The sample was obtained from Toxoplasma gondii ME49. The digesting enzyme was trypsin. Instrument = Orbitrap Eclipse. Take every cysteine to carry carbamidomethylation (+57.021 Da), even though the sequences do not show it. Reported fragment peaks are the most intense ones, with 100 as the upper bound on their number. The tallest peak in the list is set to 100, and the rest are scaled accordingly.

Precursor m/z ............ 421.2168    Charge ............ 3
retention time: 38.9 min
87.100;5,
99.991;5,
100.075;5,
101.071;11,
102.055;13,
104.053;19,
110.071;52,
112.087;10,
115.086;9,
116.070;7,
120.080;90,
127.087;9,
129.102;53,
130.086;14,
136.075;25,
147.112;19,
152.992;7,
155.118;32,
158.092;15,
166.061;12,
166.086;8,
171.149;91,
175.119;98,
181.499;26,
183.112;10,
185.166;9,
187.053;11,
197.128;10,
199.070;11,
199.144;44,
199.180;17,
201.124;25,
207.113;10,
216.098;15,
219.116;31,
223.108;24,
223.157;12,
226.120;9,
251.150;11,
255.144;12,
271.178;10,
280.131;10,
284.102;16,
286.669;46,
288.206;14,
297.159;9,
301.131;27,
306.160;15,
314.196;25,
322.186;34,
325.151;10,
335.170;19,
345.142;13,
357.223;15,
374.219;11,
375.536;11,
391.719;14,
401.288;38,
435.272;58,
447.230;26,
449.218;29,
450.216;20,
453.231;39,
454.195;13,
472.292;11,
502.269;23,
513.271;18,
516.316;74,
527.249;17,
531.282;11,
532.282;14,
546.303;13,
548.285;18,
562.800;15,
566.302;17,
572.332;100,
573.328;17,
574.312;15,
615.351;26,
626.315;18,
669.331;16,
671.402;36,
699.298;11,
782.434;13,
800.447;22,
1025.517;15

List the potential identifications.
M[Oxidation]VTNEVHIFR
Posterior probability: 0.99
Other possibilities: none found

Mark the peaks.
[(102.055, "imm. E"), (104.053, "imm. M"), (110.071, "imm. H"), (112.087, "imm. R-NH3"), (120.080, "imm. F"), (158.092, "y1-NH3+"), (175.119, "y1+"), (183.112, "b2-CH4SO+"), (219.116, "a2+"), (286.669, "y4++"), (322.186, "y2+"), (345.142, "int TNE"), (391.719, "y6-H2O++"), (435.272, "y3+"), (527.249, "b5-CH4SO+"), (572.332, "y4+"), (626.315, "b6-CH4SO+"), (671.402, "y5+"), (782.434, "y6-H2O+"), (800.447, "y6+")]

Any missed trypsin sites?
No.

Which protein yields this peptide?
Eukaryotic translation initiation factor 2A (TGME49_258740, A0A125YPB8), residues 167 to 176.

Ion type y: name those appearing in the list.
y1, y2, y3, y4, y5 and y6.

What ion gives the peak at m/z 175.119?
The identity of the m/z 175.119 peak is y1+: the last residue (R), charge 1+.